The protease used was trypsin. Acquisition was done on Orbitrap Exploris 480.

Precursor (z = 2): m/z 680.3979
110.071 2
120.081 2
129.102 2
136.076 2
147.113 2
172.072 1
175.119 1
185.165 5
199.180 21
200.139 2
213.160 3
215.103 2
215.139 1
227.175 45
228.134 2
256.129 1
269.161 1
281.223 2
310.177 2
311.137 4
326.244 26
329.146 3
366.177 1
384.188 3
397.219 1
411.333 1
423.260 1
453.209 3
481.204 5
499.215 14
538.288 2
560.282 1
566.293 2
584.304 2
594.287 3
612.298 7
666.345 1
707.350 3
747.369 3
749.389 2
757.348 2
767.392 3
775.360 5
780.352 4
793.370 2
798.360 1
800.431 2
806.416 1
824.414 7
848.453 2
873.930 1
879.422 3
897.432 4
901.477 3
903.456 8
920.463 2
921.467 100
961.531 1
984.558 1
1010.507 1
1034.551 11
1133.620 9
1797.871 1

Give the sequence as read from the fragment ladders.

With m/z 680.3979 and charge 2+, the precursor has a neutral mass of 1358.781 Da.

For the y series, read from the C-terminus and start from water plus a proton (19.018):
y1 147.113: +128.095 = K
y2 310.177: +163.064 = Y
y3 423.260: +113.083 = L/I
y4 538.288: +115.028 = D
y5 666.345: +128.057 = Q
y6 767.392: +101.047 = T
y7 824.414: +57.022 = G
y8 921.467: +97.053 = P
y9 1034.551: +113.084 = L/I
y10 1133.620: +99.069 = V
Subtract the last y ion from the whole peptide (MH+): 226.17 = tentatively L/I + L/I

b fragments, read from the N-terminus, starting with one proton (1.007):
b2 227.175: +226.168 = tentatively L/I + L/I
b3 326.244: +99.069 = V

Result: (226.168 Da)VLPGTQDLYK, incomplete where a mass is shown. L is written for L/I.

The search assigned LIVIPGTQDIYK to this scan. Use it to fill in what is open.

226.168 = LI (calculated 226.168)
Peptide mass: 1358.781 Da (calculated).

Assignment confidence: 99%
Explained peaks:
147.113	y1
310.177	y2
423.260	y3
538.288	y4
666.345	y5
767.392	y6
824.414	y7
921.467	y8
1034.551	y9
1133.620	y10
227.175	b2
326.244	b3
129.102	y1-H2O
749.389	y6-H2O
903.456	y8-H2O
199.180	a2
185.165	internal IV-CO
213.160	internal IV
256.129	internal PGT
384.188	internal PGTQ
499.215	internal PGTQD
612.298	internal PGTQDI
136.076	Imm-Y